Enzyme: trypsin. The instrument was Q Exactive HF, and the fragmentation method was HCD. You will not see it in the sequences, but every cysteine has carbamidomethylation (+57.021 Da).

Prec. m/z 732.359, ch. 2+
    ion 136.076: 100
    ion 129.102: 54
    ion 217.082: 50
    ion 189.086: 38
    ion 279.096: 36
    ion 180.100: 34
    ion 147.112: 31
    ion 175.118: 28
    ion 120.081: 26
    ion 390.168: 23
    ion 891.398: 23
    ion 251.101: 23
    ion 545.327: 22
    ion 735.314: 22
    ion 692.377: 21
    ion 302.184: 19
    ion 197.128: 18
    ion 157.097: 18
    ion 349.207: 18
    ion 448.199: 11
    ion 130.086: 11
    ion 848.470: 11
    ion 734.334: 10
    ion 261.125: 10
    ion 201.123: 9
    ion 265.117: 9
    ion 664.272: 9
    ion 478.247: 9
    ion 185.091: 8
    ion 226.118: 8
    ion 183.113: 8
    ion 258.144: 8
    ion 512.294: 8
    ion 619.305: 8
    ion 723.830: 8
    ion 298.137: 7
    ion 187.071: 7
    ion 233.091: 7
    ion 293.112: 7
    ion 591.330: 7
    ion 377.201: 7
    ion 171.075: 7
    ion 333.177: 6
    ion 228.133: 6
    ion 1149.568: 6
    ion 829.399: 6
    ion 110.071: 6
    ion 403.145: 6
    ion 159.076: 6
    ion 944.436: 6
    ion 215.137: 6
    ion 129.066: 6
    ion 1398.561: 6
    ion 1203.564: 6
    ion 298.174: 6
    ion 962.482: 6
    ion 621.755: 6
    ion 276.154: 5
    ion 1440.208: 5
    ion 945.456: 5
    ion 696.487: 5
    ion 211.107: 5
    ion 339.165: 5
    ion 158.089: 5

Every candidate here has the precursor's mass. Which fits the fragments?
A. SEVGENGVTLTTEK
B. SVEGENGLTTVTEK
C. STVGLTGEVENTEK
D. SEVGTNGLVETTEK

The answer is A. Tally of matched b and y ions: 8 for A, 4 for B, 4 for C and 5 for D.

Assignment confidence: 90%
Assigned peaks:
147.112 → y1
276.154 → y2
377.201 → y3
478.247 → y4
591.330 → y5
692.377 → y6
848.470 → y8
217.082 → b2
129.102 → y1-H2O
130.086 → y1-NH3
258.144 → y2-H2O
298.137 → b3-H2O
189.086 → a2